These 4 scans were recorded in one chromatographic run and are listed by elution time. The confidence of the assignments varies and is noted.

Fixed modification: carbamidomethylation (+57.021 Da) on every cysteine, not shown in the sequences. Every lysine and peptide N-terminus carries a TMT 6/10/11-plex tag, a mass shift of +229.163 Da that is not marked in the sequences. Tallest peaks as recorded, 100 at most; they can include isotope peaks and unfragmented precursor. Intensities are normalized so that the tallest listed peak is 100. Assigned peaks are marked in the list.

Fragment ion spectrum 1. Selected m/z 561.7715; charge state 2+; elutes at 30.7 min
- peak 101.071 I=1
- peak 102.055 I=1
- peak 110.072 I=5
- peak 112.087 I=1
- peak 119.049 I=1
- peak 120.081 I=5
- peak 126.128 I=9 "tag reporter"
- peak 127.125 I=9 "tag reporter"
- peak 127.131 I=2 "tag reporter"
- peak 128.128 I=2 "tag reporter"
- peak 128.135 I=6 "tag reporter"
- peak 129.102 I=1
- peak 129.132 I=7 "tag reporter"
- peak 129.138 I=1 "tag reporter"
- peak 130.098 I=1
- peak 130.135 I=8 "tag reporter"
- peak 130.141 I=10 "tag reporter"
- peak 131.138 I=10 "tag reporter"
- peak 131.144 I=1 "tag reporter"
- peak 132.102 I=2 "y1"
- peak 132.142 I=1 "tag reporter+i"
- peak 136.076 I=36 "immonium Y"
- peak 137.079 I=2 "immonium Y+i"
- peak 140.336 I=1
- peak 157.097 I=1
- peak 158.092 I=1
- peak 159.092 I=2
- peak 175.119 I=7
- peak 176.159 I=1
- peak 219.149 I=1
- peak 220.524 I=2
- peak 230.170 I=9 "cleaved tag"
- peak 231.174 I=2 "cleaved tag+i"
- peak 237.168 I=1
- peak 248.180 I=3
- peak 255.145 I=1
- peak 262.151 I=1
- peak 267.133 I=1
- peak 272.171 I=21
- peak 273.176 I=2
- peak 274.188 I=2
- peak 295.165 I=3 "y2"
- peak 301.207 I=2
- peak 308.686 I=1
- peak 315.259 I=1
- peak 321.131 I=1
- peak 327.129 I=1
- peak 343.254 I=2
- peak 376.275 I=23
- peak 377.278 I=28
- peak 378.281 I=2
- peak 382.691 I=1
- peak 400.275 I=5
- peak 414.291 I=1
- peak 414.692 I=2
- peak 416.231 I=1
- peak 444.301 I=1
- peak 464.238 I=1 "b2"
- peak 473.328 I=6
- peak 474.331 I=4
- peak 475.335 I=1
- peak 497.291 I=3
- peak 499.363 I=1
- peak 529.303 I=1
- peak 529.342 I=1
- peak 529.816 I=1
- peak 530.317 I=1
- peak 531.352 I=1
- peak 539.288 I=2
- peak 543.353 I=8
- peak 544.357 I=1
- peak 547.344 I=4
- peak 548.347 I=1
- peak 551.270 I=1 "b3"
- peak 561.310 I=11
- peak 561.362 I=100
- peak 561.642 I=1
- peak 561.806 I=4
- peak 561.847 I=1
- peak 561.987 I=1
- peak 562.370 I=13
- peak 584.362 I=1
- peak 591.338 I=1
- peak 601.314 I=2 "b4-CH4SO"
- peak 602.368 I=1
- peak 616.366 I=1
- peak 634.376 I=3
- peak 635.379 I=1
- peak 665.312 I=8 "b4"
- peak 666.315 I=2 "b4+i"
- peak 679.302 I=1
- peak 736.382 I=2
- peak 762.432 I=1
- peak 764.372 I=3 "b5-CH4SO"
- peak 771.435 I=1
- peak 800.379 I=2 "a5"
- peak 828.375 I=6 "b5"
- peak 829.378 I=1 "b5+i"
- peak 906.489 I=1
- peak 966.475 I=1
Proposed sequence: M(ox)SSNYYL, probability 0.70; alternatively another sequence or form, probability 0.30

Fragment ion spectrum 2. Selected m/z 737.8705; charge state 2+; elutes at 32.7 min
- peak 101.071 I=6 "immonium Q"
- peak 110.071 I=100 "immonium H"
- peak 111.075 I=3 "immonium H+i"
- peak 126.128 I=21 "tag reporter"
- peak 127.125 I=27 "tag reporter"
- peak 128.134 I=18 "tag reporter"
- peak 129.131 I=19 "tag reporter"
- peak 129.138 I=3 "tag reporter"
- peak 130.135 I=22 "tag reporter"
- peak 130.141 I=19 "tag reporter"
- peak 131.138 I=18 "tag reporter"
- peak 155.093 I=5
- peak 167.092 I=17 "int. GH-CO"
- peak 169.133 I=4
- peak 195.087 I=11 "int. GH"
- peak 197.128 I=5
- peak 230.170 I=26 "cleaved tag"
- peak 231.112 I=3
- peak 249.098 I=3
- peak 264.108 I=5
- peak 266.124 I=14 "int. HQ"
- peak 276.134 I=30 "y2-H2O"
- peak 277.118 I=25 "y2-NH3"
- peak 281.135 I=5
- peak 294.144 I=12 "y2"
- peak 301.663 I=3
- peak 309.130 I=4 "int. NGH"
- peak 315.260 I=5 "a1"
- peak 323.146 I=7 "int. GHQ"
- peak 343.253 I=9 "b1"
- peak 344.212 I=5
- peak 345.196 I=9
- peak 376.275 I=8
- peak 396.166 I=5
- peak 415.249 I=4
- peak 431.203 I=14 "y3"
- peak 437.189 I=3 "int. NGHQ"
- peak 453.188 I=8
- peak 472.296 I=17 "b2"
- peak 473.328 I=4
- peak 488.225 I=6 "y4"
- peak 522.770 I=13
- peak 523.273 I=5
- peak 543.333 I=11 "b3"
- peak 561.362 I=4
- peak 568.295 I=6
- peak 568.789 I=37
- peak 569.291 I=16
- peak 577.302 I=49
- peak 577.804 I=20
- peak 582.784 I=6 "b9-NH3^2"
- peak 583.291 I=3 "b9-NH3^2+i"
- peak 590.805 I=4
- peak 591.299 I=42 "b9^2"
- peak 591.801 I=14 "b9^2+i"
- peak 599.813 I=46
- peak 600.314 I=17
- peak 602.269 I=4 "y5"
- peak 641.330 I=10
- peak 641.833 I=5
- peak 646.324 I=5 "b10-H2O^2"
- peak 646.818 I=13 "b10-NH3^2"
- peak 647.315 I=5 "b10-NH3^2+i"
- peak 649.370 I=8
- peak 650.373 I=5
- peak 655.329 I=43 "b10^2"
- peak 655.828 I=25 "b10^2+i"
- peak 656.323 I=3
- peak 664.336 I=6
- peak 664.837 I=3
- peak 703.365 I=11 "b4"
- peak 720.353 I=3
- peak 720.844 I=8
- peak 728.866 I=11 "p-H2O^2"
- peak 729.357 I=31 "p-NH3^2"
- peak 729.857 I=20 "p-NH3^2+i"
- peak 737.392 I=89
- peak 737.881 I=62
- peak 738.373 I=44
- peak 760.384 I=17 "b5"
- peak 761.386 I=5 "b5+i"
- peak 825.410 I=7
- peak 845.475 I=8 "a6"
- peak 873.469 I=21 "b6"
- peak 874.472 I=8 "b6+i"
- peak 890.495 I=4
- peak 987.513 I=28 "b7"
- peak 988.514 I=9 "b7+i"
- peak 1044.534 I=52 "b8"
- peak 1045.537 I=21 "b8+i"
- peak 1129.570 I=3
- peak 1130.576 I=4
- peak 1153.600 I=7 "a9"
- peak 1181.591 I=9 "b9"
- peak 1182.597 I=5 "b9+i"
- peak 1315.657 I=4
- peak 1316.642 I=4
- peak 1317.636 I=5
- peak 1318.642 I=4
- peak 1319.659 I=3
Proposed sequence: LEACGLNGHQF, probability 0.99
Calculated monoisotopic mass: 1473.7237 Da; Explained intensity: 61%

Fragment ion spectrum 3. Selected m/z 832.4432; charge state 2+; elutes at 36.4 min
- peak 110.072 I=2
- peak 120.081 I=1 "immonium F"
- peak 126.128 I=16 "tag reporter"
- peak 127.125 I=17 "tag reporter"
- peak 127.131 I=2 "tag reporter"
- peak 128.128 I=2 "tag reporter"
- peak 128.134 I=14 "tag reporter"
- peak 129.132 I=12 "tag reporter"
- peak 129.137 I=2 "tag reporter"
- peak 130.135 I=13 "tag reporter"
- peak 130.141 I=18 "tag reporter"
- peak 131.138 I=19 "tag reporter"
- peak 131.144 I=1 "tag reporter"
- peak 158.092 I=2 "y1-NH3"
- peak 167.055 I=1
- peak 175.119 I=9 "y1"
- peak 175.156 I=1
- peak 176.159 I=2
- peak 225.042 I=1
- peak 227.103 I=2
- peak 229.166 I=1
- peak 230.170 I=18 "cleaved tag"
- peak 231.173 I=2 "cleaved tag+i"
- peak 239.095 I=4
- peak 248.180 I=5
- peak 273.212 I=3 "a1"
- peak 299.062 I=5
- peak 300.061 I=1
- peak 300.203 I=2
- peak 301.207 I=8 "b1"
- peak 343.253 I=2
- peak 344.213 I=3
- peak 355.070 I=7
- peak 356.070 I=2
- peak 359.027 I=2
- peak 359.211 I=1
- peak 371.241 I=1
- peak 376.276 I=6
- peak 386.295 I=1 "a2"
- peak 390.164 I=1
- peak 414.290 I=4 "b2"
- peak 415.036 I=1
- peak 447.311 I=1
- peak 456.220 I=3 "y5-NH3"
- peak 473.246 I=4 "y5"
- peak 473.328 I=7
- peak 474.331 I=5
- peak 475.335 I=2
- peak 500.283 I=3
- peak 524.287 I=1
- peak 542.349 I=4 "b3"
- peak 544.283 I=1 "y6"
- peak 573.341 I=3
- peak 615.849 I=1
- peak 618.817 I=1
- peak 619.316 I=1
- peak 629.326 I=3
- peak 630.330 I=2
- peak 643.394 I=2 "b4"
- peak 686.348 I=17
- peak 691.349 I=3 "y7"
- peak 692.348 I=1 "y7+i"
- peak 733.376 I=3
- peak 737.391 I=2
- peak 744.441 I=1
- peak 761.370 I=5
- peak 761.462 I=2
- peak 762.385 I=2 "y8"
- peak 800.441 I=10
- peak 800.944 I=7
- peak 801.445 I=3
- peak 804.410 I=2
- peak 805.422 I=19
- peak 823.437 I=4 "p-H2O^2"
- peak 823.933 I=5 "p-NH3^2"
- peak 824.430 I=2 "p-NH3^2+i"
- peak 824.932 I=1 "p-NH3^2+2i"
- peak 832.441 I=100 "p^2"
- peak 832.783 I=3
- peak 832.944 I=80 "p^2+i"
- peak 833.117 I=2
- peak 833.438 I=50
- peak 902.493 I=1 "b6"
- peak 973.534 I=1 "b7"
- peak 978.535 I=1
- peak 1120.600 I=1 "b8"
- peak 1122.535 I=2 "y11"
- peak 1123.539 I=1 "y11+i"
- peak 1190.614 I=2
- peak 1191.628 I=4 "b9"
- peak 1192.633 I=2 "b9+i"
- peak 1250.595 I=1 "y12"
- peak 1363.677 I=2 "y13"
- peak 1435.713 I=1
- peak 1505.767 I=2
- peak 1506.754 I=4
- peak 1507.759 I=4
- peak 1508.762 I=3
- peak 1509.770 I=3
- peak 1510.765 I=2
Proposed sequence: ALQTMQAFAPSGGR, probability 0.99
Calculated monoisotopic mass: 1662.8715 Da; Explained intensity: 63%

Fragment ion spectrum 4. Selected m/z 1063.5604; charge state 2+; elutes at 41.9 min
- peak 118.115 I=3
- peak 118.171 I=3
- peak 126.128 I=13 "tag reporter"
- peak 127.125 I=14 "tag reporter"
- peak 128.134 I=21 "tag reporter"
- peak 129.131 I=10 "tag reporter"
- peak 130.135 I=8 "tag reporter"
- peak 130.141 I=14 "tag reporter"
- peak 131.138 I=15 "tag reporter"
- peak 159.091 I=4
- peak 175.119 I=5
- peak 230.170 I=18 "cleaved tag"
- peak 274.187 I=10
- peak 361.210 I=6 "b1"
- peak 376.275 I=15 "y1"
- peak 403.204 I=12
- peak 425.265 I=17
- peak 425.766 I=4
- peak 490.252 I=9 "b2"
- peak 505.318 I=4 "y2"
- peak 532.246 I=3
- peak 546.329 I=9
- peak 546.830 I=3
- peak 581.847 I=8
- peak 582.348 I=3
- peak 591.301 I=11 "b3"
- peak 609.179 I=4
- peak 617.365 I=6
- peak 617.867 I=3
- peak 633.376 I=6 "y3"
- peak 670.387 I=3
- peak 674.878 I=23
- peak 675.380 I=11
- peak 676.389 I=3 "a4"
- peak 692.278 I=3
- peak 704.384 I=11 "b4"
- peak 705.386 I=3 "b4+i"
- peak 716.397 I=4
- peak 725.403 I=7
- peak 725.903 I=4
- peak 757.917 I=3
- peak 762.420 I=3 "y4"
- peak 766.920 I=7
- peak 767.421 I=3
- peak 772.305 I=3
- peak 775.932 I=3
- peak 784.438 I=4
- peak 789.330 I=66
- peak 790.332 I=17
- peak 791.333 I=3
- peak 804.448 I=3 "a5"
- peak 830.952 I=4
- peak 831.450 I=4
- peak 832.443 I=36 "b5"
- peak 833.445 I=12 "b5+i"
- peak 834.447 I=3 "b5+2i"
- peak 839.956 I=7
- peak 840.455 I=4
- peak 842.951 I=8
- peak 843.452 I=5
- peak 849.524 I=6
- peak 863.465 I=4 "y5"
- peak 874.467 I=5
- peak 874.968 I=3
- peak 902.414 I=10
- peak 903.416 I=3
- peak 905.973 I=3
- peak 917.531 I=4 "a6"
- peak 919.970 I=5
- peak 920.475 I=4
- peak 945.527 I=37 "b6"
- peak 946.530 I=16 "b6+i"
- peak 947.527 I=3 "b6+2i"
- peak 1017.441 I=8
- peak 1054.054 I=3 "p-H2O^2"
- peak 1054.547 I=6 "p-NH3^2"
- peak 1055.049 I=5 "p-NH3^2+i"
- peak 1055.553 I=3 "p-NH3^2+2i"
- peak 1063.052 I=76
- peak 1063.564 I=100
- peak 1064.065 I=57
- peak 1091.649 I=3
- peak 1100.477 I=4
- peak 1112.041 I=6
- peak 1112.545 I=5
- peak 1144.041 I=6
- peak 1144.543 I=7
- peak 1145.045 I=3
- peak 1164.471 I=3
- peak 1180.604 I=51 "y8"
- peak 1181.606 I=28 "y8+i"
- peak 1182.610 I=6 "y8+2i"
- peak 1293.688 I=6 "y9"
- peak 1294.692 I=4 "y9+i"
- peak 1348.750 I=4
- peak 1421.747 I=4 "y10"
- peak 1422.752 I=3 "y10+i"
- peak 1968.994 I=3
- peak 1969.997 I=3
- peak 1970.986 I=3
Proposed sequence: METIQIPGYTEQEK with an M+1 precursor, probability 0.90
Calculated monoisotopic mass: 2124.1179 Da; Explained intensity: 40%

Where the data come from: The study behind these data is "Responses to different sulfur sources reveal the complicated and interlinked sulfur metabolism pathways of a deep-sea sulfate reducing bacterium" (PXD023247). Sample source (organism): Oceanidesulfovibrio marinus. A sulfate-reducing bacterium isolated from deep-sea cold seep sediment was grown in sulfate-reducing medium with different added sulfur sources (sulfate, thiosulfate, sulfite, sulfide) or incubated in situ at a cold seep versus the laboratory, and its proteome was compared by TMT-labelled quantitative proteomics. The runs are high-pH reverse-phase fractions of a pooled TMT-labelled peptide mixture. Conditions of this sample: run type: fraction series; strain: CS1; material: cells. Enzymatic digestion was performed using trypsin. The instrument in this experiment was Q Exactive Plus; ions were fragmented by HCD.